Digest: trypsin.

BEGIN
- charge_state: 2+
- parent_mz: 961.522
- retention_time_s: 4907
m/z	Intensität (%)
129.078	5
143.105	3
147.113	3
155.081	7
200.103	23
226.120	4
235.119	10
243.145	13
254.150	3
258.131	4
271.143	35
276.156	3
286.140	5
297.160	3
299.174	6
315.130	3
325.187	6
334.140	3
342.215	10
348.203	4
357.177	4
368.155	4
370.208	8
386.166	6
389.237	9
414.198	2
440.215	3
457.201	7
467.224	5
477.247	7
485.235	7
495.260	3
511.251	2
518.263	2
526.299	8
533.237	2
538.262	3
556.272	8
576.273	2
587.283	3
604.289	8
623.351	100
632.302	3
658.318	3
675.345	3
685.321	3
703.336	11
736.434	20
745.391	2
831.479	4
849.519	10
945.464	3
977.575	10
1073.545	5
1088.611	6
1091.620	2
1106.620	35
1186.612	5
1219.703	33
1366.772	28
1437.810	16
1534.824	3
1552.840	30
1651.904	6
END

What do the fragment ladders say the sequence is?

The precursor at m/z 961.522 with charge 2+ has a neutral mass of 1921.029 Da.

In the y series, reading runs from the C-terminus and begins at water plus a proton (19.018):
y1 147.113: +128.095 = K
y2 276.156: +129.043 = E
y3 389.237: +113.081 = L/I
y4 526.299: +137.062 = H
y5 623.351: +97.052 = P
y6 736.434: +113.083 = L/I
y7 849.519: +113.085 = L/I
y8 977.575: +128.056 = Q
y9 1106.620: +129.045 = E
y10 1219.703: +113.083 = L/I
y11 1366.772: +147.069 = F
y12 1437.810: +71.038 = A
y13 1552.840: +115.030 = D
y14 1651.904: +99.064 = V
Last y -> MH+ (whole peptide): 270.13 = possibly N + R

Reading from the N-terminal end, the b series starts at a proton (1.007):
b ion 200.103: +199.096 = possibly A + Q
b ion 271.143: +71.040 = A
b ion 370.208: +99.065 = V
b ion 485.235: +115.027 = D
b ion 556.272: +71.037 = A
b ion 703.336: +147.064 = F
b ion 945.464: +242.128 = possibly E + L/I, or K + N
b ion 1186.612: +241.148 = possibly L/I + Q

What the steps support is [gap 199.096]AVDAFLEQLLPHLEK; they leave the rest open. Each L may be isoleucine.

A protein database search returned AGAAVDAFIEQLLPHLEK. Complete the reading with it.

199.096 Da is AGA, whose residues add up to 199.096.
The peptide's calculated mass is 1921.031 Da.

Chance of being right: 99%
Ion assignments: y(1) = 147.113, y(2) = 276.156, y(3) = 389.237, y(4) = 526.299, y(5) = 623.351, y(6) = 736.434, y(7) = 849.519, y(8) = 977.575, y(9) = 1106.620, y(10) = 1219.703, y(11) = 1366.772, y(12) = 1437.810, y(13) = 1552.840, y(14) = 1651.904, b(3) = 200.103, b(4) = 271.143, b(5) = 370.208, b(6) = 485.235, b(7) = 556.272, b(8) = 703.336, b(10) = 945.464, b(12) = 1186.612, y(9)-H2O = 1088.611, y(13)-H2O = 1534.824, b(6)-H2O = 467.224, b(7)-H2O = 538.262, a(4) = 243.145, a(5) = 342.215, a(8) = 675.345, internal PH = 235.119, internal AVD = 286.140, internal DAF = 334.140, internal LPH = 348.203, internal AAVD = 357.177, internal PHLE = 477.247, internal FIEQ = 518.263